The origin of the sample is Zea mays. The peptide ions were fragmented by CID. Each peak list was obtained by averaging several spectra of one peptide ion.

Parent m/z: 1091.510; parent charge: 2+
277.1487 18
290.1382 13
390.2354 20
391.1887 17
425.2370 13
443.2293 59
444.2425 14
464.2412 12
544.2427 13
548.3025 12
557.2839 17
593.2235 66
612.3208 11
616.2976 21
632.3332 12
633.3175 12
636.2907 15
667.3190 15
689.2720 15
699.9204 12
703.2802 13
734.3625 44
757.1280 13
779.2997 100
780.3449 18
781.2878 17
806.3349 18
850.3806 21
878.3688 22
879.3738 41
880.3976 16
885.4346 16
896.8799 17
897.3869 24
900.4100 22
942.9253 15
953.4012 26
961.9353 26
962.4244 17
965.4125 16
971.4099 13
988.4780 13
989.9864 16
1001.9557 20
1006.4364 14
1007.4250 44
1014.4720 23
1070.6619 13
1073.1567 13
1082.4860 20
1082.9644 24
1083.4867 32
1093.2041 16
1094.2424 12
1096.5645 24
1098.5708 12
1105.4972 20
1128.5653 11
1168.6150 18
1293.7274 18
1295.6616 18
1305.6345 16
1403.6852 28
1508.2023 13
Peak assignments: 290.1382 y2 +DR, 593.2235 y5 +GMD, 779.2997 y6 +W, 878.3688 y7 +V, 1006.4364 y8 +Q, 1105.4972 y9 +V, 667.3190 y11^2 +DL, 896.8799 y16^2, 953.4012 y17^2 +L, 277.1487 b2 +YL, 390.2354 b3 +L, 548.3025 b5 +TG, 734.3625 b7 +GE, 1403.6852 b13, 544.2427 y9-18^2, 780.3449 y13-18^2, 1082.4860 parent-18^2, 1082.9644 parent-17^2, 897.3869 y16^2 isotope
Sequences that fit:
1. YLLTGGEDDLVQVWGMDDR - 99%
Elemental formula: C95H144N24O33S
Calculated mass: 2181.0048 Da
Explained intensity: 38%
Backbone bonds with an ion: 11 of 18
Order taken from the database: Y1-L2, T4-G5, G6-E7, D9-L10, G15-D17, D18-R19